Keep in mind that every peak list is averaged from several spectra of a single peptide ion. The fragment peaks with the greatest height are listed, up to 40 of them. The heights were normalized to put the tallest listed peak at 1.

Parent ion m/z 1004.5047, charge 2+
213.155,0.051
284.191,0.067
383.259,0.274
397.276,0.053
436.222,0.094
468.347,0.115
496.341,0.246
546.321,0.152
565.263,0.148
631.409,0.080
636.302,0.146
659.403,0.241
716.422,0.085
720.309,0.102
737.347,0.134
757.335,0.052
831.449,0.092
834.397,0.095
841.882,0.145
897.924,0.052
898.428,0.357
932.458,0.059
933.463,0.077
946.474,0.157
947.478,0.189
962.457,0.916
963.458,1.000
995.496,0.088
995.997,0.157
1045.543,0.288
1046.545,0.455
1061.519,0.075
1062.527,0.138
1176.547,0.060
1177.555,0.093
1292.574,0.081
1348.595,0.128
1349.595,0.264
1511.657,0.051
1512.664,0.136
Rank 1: IVIGLYGDDVPQ[Deamidated]TAENFR, 0.99
Modifications: deamidation on Q12
Formula: C90H138N22O30
Calculated monoisotopic mass: 2006.9949 Da
Matched intensity: 66%
Cleavages seen: 13 of 17
Peak annotations:
  213.16 b2
  284.19 int IGL
  383.26 b4
  436.22 y3
  468.35 a5
  496.34 b5
  565.26 y4
  631.41 a6
  636.30 y5
  659.40 b6
  716.42 b7
  720.31 y6-NH3
  737.35 y6
  831.45 b8
  841.88 y15 2+
  898.43 y16 2+
  946.47 b9
  963.46 y8
  995.50 parent-H2O 2+
  996.00 parent-NH3 2+
  1045.54 b10
  1062.53 y9
  1177.56 y10
  1292.57 y11
  1349.60 y12
  1512.66 y13

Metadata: Species: Zea mays. Fragmented by CID.